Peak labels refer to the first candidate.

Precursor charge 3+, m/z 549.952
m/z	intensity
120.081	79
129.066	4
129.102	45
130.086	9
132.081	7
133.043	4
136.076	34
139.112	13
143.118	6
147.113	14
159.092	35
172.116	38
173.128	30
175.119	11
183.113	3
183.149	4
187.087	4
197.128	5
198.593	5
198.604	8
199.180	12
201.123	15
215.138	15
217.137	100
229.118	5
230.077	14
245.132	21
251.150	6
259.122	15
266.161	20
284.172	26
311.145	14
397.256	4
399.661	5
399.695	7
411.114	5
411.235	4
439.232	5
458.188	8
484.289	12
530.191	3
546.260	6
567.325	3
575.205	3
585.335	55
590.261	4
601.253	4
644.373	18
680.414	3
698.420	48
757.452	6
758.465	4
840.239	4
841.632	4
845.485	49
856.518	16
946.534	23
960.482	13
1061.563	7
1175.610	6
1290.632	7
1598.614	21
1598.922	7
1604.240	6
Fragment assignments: 147.11 y1 +K | 284.17 y2 +H | 397.26 y3 +L | 484.29 y4 +S | 585.34 y5 +T | 698.42 y6 +L | 845.49 y7 +F | 946.53 y8 +T | 1061.56 y9 +D | 1175.61 y10 +N | 1290.63 y11 +D | 245.13 b2 +ML | 129.10 y1-H2O | 130.09 y1-NH3 | 266.16 y2-H2O | 567.33 y5-H2O | 680.41 y6-H2O | 217.14 a2 | 173.13 SL-CO internal | 183.11 SL-H2O internal | 197.13 LT-H2O internal | 201.12 SL internal | 215.14 LT internal | 229.12 LD internal | 230.08 DN internal | 251.15 LH internal | 439.23 TSLH internal | 458.19 LDND internal | 120.08 immonium F
Assignment: MLLDNDTFLTSLHK
Conf.: high
Competing matches: nothing close
Modifications: none
Chemical formula: C73H118N18O23S
Theoretical neutral mass: 1646.8338 Da
Cleavages seen: 12 of 13
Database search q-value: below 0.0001
Protein match: Signal recognition particle 14 kDa protein (A0A5K4F065)
Location: 1-14
Observed mass: 1646.834 Da

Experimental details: Material from Schistosoma mansoni was analysed. The study maps the proteins of the esophagus and gut of adult Schistosoma mansoni to find vaccine candidates targeted by protective immunity. Dissected esophageal fragments and male heads were compared by shotgun proteomics with the posterior third of the male body, used as a reference proteome for relative quantification. Sample details: material: esophageal fragment; time: adult, 45 days after mouse infection. Digestion of the proteins employed trypsin.